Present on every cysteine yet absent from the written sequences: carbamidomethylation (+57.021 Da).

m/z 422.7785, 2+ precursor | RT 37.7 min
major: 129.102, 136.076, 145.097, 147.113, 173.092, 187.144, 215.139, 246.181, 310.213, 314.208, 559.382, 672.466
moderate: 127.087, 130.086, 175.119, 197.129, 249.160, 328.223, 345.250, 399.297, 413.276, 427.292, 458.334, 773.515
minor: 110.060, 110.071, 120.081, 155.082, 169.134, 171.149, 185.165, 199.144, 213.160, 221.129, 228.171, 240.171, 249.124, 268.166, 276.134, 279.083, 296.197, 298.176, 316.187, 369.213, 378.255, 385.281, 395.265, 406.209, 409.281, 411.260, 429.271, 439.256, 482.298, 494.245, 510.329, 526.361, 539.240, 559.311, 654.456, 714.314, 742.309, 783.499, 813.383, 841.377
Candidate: ATITLVVK, firm
PTMs: none
Chemical formula: C39H73N9O11
Monoisotopic mass: 843.5430 Da
Mass error: -0.6 ppm
Matched intensity: 73%
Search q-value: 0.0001
Protein match: Heavy metal transport/detoxification protein, chaperone (SMUL_2035, A0AA86E048)
Protein positions: 2-9
Precursor neutral mass: 843.542 Da
Residues whose order the peaks leave open: none
Assigned peaks:
| m/z | ion |
|---|---|
| 147.113 | y1+ |
| 246.181 | y2+ |
| 345.250 | y3+ |
| 458.334 | y4+ |
| 559.382 | y5+ |
| 672.466 | y6+ |
| 773.515 | y7+ |
| 173.092 | b2+ |
| 129.102 | y1-H2O+ |
| 130.086 | y1-NH3+ |
| 228.171 | y2-H2O+ |
| 328.223 | y3-NH3+ |
| 654.456 | y6-H2O+ |
| 378.255 | y7-H2O++ |
| 155.082 | b2-H2O+ |
| 268.166 | b3-H2O+ |
| 369.213 | b4-H2O+ |
| 482.298 | b5-H2O+ |
| 145.097 | a2+ |
| 171.149 | internal VV-CO |
| 185.165 | internal LV-CO |
| 187.144 | internal TI-CO |
| 197.129 | internal TI-H2O |
| 199.144 | internal VV |
| 213.160 | internal LV |
| 215.139 | internal TI |
| 296.197 | internal TLV-H2O |
| 298.176 | internal TIT-H2O |
| 314.208 | internal TLV |
| 316.187 | internal TIT |
| 413.276 | internal TLVV |
| 427.292 | internal ITLV |
| 429.271 | internal TITL |

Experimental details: Species in the dataset: Sulfurospirillum multivorans and Sulfurospirillum cavolei NBRC 109482. Experimental condition: material: cells; extract: crude extract, short SDS gel cleanup. The enzyme used for digestion was trypsin. The instrument was Orbitrap Fusion, and the fragmentation method was HCD.